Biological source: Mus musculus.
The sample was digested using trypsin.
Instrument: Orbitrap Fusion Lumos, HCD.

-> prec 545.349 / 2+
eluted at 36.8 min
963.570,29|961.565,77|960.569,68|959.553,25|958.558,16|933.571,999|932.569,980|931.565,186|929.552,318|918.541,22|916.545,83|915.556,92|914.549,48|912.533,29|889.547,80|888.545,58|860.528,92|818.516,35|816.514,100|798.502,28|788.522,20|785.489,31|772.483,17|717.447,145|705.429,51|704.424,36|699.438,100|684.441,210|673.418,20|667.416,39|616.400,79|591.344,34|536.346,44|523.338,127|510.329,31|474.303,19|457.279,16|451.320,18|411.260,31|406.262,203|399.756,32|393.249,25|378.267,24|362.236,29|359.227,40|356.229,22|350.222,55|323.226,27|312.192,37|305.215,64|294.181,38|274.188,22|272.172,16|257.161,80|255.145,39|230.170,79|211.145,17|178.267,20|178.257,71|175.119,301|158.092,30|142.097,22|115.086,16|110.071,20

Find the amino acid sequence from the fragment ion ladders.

Converting the precursor at m/z 545.349 (2+) to neutral mass gives 1088.683 Da.

Start at 19.018 (water plus a proton) and follow the y series from the C-terminus:
y1 175.119: +156.101 = R
y2 274.188: +99.069 = V
y4 474.303: +200.115 = a mass that would fit L/I + S, or T + V
y6 684.441: +210.138 = a mass that would fit L/I + P
Interval from the last y ion to the full peptide (MH+): 405.25 = T with the terminal +304.21

b series | from N-terminus | start H+ (1.007):
b1 406.262: +405.255 = T with the terminal +304.21
b3 616.400: +210.138 = a mass that would fit L/I + P
b4 717.447: +101.047 = T
b5 816.514: +99.067 = V
From the last b ion to the whole peptide (MH+, less water): 255.17 = a mass that would fit R + V

Reading, N- to C-terminus: (+304.21)-T[210.138]TVVR (unresolved stretches are given as masses).

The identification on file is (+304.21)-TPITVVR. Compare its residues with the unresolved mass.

210.138 = PI (calculated 210.137)
Whole peptide: calculated 1088.688 Da, measured 1088.683.

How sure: good, 90%
Peak identities: 158.09: y(1)-NH3+ | 175.12: y(1)+ | 257.16: y(2)-NH3+ | 274.19: y(2)+ | 294.18: int(PIT-H2O) | 305.22: cleaved tag | 312.19: int(PIT) | 356.23: y(3)-NH3+ | 378.27: a(1)+ | 406.26: b(1)+ | 411.26: int(PITV) | 457.28: y(4)-NH3+ | 474.30: y(4)+ | 510.33: int(PITVV) | 536.35: p-H2O++ | 616.40: b(3)+ | 667.42: y(6)-NH3+ | 684.44: y(6)+ | 699.44: b(4)-H2O+ | 717.45: b(4)+ | 788.52: a(5)+ | 798.50: b(5)-H2O+ | 816.51: b(5)+